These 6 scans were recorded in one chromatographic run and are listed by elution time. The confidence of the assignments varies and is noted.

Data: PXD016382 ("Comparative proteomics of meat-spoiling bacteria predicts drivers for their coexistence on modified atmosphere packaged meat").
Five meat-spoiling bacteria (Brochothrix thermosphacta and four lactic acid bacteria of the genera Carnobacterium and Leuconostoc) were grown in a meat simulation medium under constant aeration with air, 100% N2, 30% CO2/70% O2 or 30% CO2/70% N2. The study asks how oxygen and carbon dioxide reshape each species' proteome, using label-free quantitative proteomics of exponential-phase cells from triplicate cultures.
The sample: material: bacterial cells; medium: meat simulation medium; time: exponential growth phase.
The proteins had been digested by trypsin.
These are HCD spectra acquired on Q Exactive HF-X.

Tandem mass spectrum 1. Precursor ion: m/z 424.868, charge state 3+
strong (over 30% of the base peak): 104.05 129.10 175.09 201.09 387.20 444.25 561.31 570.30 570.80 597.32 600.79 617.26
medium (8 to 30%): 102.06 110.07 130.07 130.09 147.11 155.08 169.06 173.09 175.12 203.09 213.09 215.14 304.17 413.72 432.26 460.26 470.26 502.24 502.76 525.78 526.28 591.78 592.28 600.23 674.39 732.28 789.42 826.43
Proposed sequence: KDVTPDN(deam)DDRP [45%]
Observed mass: 1271.582 Da
What each peak is: 387.20 [y3], 444.25 [b4], 600.23 [y5-NH3], 617.26 [y5], 732.28 [y6]

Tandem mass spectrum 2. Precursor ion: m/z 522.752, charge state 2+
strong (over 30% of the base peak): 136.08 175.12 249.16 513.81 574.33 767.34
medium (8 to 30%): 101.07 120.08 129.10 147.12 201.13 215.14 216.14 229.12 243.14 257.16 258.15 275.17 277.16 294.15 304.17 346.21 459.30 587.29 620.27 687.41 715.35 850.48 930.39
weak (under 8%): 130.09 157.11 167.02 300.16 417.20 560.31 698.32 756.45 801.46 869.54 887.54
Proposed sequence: LYFNSDER via the M+1 peak [98%]
Elemental formula: C46H66N12O16
Monoisotopic mass: 1042.4720 Da
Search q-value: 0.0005
Observed mass: 1043.489 Da (M+1 peak)
What each peak is: 120.08 [F immonium], 136.08 [Y immonium], 157.11 [y1-H2O], 175.12 [y1], 249.16 [a2], 277.16 [b2], 304.17 [y2], 620.27 [y5], 767.34 [y6]

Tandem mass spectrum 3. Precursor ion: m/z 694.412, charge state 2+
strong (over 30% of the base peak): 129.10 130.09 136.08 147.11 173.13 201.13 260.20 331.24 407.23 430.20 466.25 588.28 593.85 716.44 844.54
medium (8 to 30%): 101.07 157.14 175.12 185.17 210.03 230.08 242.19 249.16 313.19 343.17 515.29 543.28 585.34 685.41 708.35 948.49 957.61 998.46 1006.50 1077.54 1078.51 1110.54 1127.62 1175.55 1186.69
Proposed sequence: SLNDLKGQTVALK via the M+1 peak [99%]
Elemental formula: C60H107N17O20
Monoisotopic mass: 1385.7878 Da
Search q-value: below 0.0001
Protein match: ABC transporter substrate-binding protein/permease (KII88_01910, A0AB35FXG3)
Protein's organism: Leuconostoc gelidum
Observed mass: 1386.809 Da (M+1 peak)
What each peak is: 101.07 [Q immonium], 129.10 [y1-H2O], 130.09 [y1-NH3], 147.11 [y1], 173.13 [a2], 201.13 [b2], 230.08 [internal-ND], 242.19 [y2-H2O], 260.20 [y2], 331.24 [y3], 343.17 [internal-LND], 430.20 [b4], 515.29 [a5], 543.28 [b5], 585.34 [y11-NH3^2], 593.85 [y11^2], 716.44 [y7], 844.54 [y8], 957.61 [y9], 1127.62 [b11], 1186.69 [y11]

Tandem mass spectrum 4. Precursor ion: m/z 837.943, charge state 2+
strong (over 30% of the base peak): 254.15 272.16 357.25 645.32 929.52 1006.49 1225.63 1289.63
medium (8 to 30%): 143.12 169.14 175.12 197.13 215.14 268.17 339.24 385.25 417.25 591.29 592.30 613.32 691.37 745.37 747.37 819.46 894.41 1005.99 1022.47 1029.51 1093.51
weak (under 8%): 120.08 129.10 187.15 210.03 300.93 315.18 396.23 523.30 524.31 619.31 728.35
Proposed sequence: LTGIPVAQM(ox)GASDIER via the M+1 peak [99%]
Elemental formula: C70H120N20O25S
Monoisotopic mass: 1672.8454 Da
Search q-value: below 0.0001
Observed mass: 1673.871 Da (M+1 peak)
What each peak is: 175.12 [y1], 187.15 [a2], 197.13 [b2-H2O], 215.14 [b2], 254.15 [b3-H2O], 268.17 [internal-GIP], 272.16 [b3], 357.25 [a4], 385.25 [b4], 396.23 [internal-PVAQ], 417.25 [y3], 613.32 [y12-CH4SO^2], 619.31 [y5], 645.32 [y12^2], 747.37 [y7], 894.41 [y8], 1022.47 [y9], 1029.51 [y10-CH4SO], 1093.51 [y10], 1225.63 [y12-CH4SO], 1289.63 [y12]

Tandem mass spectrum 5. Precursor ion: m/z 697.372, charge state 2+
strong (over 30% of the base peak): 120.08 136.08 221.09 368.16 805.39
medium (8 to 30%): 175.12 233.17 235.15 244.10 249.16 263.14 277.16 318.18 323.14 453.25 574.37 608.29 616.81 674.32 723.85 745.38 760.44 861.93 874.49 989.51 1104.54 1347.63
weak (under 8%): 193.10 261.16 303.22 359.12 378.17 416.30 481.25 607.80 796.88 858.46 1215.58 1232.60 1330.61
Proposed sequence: unidentified
Observed mass: 1392.729 Da

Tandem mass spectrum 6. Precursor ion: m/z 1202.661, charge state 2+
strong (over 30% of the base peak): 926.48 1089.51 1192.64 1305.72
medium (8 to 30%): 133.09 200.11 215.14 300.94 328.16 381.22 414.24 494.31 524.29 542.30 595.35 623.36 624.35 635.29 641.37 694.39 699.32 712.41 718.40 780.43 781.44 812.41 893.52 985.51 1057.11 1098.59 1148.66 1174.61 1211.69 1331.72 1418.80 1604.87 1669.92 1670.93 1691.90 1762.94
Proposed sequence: TLAQQVASGEILPSDINATLFSK via the M+1 peak [99%]
Elemental formula: C106H175N27O36
Monoisotopic mass: 2402.2693 Da
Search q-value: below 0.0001
Protein match: Isoprenyl transferase (KII88_07395, A0AB35G095)
Protein's organism: Leuconostoc gelidum
Observed mass: 2403.307 Da (M+1 peak)
What each peak is: 200.11 [internal-AQ], 215.14 [b2], 328.16 [internal-AQQ], 381.22 [y3], 414.24 [b4], 494.31 [y4], 524.29 [b5-H2O], 542.30 [b5], 595.35 [y5], 623.36 [b6-H2O], 624.35 [b6-NH3], 641.37 [b6], 694.39 [b7-H2O], 712.41 [b7], 780.43 [y7], 781.44 [b8-H2O], 893.52 [y8], 985.51 [b10], 1098.59 [b11], 1174.61 [y11-H2O], 1192.64 [y11], 1211.69 [b12], 1305.72 [y12], 1418.80 [y13], 1604.87 [y15], 1691.90 [y16], 1762.94 [y17]